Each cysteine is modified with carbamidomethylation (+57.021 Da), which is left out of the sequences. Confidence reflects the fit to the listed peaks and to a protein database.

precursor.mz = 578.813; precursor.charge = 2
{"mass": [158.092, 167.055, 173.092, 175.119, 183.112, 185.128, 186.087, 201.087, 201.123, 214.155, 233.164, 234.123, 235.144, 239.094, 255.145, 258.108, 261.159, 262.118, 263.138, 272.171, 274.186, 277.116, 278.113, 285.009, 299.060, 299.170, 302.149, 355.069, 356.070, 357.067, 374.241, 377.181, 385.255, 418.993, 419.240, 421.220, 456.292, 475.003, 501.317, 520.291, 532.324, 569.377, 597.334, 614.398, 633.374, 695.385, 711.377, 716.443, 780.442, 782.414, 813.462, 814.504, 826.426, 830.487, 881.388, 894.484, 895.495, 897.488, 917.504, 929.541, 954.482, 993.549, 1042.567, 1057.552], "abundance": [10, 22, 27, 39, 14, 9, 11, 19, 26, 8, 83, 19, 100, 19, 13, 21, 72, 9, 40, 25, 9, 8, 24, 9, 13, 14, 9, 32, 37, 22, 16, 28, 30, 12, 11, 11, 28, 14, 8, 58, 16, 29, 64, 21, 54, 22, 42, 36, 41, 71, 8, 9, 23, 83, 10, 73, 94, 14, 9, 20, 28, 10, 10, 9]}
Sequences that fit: {"VYNFIVM[Oxidation]VR": "confident"}
Formula: C54H85N13O13S
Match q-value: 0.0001
From protein: Glutathione S-transferase (GSTU4, F8UV60)
Stretches of unproven order: none
Interpreted peaks: 158.092 y1-NH3+, 175.119 y1+, 235.144 a2+, 263.138 b2+, 274.186 y2+, 377.181 b3+, 421.220 y3+, 456.292 y4-CH4SO+, 520.291 y4+, 569.377 y5-CH4SO+, 633.374 y5+, 716.443 y6-CH4SO+, 780.442 y6+, 830.487 y7-CH4SO+, 894.484 y7+, 993.549 y8-CH4SO+, 1057.552 y8+
Looks chimeric with: LFLANPDLPR (2+), giving 261.159 b2+, 272.171 y2+, 374.241 b3+, 385.255 y3+, 597.334 y5+, 711.377 y6+, 782.414 y7+, 895.495 y8+, 1042.567 y9+

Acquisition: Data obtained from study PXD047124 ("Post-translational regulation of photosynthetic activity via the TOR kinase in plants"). The sample was taken from Nicotiana benthamiana. Sample conditions: material: leaf; treatment: biotin labelling; time: 2 h; extract: streptavidin enrichment of biotinylated proteins. enzyme=trypsin. Peptides were fragmented with HCD and the spectra were recorded on Q Exactive.